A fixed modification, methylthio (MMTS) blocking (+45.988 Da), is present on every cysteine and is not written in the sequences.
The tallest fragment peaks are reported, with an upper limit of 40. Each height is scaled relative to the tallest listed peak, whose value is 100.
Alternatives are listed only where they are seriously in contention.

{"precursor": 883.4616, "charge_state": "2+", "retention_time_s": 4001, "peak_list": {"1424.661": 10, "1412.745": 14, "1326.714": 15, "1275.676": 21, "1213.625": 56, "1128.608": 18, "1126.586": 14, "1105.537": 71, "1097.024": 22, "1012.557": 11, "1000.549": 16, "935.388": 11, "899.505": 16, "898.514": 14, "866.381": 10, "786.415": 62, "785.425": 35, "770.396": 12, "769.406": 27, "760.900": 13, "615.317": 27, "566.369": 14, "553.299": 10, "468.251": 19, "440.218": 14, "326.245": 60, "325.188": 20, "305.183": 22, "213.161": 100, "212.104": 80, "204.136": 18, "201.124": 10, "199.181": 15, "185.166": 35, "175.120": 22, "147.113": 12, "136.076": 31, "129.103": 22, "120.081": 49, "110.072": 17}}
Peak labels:
120.081 → immonium F
129.103 → y(1)-H2O
136.076 → immonium Y
147.113 → y(1)
201.124 → a(2)
204.136 → y(2)
305.183 → y(3)
325.188 → internal PNI
440.218 → b(4)
468.251 → y(4)
553.299 → b(5)
615.317 → y(5)
760.900 → y(14)-NH3²⁺
769.406 → y(14)²⁺
785.425 → y(7)
898.514 → y(8)
1012.557 → y(9)
1126.586 → y(10)
1213.625 → y(11)
1326.714 → y(12)
Leading candidate: LDPNISNNLGIFYTGK
Probability correct: 99%
Modifications: none
Monoisotopic mass: 1764.9046 Da
Precursor error: +2.3 ppm
Explained intensity: 41%
Protein: Sphingoid long chain base kinase 5 (LCB5, Q06147)
Protein positions: 562-577
Residues the ladder does not order: L1-D2, P3-N4, G10-I11
Further peaks fit a co-eluting peptide: LVLIPEDDNLNHFQTLPTNALDR, charge 3, m/z 883.46; its peaks: y(1) 175.120, b(2) 213.161, b(3) 326.245, y(7) 786.415, y(8) 899.505, y(9) 1000.549, y(10) 1128.608, y(11) 1275.676, y(12) 1412.745

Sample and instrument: Organism of origin: Saccharomyces cerevisiae. Experimental condition: material: mitochondria; method: Orbitrap Exploris 480, DDA positive mode. The digestion used trypsin.